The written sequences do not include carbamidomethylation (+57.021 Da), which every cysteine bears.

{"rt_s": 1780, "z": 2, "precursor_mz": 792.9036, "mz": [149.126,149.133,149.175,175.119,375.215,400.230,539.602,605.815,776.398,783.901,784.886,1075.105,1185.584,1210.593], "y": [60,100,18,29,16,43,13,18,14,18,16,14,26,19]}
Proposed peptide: AFRPYGLHGGEPGAR [60%] or anything else [40%]
Neutral mass: 1583.793 Da
Fragment assignments:
400.230  y4+
175.119  y1+
1185.584  b11+
1210.593  y12+
783.901  precursor-H2O++
375.215  b3+

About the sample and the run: Organism of origin: Homo sapiens. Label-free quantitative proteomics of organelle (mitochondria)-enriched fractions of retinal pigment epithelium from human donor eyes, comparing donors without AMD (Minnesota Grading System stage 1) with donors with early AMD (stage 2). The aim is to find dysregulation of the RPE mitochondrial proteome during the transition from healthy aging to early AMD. Conditions of this sample: material: retinal pigment epithelium, organelle-enriched fraction; clinical group: early AMD (Minnesota Grading System stage 2). The proteins had been digested by trypsin. The measurements were made on Orbitrap Fusion Lumos.